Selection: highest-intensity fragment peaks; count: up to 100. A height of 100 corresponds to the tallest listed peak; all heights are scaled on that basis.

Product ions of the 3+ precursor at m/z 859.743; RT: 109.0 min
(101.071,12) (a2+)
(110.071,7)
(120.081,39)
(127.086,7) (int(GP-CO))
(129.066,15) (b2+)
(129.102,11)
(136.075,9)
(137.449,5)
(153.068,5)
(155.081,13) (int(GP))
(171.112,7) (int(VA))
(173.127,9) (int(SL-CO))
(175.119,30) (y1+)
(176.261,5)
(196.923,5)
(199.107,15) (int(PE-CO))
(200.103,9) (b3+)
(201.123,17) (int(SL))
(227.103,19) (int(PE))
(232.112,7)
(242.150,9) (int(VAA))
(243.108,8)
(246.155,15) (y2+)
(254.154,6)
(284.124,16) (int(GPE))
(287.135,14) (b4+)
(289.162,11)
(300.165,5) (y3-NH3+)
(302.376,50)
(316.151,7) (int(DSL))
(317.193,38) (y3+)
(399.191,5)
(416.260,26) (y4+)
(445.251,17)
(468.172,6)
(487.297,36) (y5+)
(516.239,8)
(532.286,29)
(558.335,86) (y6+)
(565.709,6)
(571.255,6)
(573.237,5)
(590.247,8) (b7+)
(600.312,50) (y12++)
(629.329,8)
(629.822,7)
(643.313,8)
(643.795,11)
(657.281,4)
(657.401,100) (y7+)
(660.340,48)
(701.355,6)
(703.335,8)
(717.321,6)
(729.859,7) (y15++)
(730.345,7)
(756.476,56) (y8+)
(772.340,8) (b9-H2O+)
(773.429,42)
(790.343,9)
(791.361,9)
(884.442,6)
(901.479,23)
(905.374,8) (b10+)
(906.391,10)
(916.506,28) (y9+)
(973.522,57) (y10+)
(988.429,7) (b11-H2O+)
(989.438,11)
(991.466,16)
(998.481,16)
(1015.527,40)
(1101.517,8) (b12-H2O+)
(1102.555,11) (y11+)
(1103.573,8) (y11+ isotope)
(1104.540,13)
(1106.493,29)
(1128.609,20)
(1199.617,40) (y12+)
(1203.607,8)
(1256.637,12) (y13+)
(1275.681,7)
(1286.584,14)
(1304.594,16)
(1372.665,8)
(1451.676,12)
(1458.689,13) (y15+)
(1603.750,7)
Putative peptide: GAASSTDSLDTLSN[Deamidated]GPEGC[Carbamidomethyl]VVAAVAAR
Reliability: uncertain

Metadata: Organisms in this study: Mus musculus and Rattus norvegicus. Sample details: material: brain membrane fraction; treatment: none (input membranes); method: Q Exactive HF-X, HCD top25. Digestion of the proteins employed trypsin. Note that fragmentation was by HCD.